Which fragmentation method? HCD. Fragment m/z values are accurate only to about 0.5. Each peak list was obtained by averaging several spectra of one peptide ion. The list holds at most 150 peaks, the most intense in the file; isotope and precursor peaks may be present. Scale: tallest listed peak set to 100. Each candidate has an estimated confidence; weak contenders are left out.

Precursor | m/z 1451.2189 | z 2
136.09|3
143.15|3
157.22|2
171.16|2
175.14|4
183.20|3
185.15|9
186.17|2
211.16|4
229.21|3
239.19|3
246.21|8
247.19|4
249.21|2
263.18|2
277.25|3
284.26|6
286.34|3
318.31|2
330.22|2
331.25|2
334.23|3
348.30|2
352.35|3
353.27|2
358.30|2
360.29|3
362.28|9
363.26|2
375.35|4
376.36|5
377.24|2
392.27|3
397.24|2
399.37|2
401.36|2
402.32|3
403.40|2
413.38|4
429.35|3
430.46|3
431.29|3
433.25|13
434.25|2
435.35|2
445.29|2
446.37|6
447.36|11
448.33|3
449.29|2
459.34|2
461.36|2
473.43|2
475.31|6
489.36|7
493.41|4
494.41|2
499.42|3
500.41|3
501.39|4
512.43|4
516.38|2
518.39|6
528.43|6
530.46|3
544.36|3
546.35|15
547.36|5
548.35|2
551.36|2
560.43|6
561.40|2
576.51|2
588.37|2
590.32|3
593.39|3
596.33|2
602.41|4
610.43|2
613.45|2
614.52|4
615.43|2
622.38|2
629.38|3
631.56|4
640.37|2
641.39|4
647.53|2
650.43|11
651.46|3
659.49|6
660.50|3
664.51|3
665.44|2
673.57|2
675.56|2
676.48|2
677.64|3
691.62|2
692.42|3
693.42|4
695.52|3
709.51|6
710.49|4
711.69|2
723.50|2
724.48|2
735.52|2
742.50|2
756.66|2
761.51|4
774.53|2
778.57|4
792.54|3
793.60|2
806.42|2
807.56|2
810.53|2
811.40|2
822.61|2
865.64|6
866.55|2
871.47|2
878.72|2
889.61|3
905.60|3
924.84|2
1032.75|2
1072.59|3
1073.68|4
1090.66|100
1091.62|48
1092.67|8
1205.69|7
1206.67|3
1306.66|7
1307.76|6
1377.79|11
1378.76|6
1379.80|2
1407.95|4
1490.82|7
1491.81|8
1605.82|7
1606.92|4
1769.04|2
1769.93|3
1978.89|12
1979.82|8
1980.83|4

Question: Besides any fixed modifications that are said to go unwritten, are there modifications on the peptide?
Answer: Negative.

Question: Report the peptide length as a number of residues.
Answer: A total of 26 residues.

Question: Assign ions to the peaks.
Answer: y1 +R (175.14) | y2 +A (246.21) | y3 +E (375.35) | y4 +A (446.37) | y5 +F (593.39) | y6 +G (650.43) | y7 +Q (778.57) | y8 +S (865.64) | y10 +PQ (1090.66) | y11 +D (1205.69) | y12 +T (1306.66) | y13 +A (1377.79) | y14 +L (1490.82) | y15 +D (1605.82) | y18 +PLY (1978.89) | b2 +IA (185.15) | b3 +V (284.26) | b4 +F (431.29) | b5 +D (546.35) | b6 +I (659.49) | b7 +Y (822.61) | y2-NH3 (229.21) | y3-NH3 (358.30) | y4-NH3 (429.35) | y7-NH3 (761.51) | y10-H2O (1072.59) | y10-NH3 (1073.68) | b4-H2O (413.38) | b5-H2O (528.43) | b6-H2O (641.39) | b8-H2O (905.60) | a5 (518.39) | a6 (631.56) | imm. Y (136.09) | b5 iso1 (547.36) | y6 iso1 (651.46) | b6 iso1 (660.50) | y8 iso1 (866.55) | y10 iso1 (1091.62) | y11 iso1 (1206.67) | y12 iso1 (1307.76) | y13 iso1 (1378.76) | y15 iso1 (1606.92) | y18 iso1 (1979.82)

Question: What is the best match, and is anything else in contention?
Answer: IAVFDIYTPLYDLATDPQSQGFAEAR
Chance of being right: 0.99
Lower-ranked matches: nothing close

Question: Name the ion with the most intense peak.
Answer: Assignment for m/z 1090.66: y10, i.e. the last 10 residues (PQSQGFAEAR), charge 1+.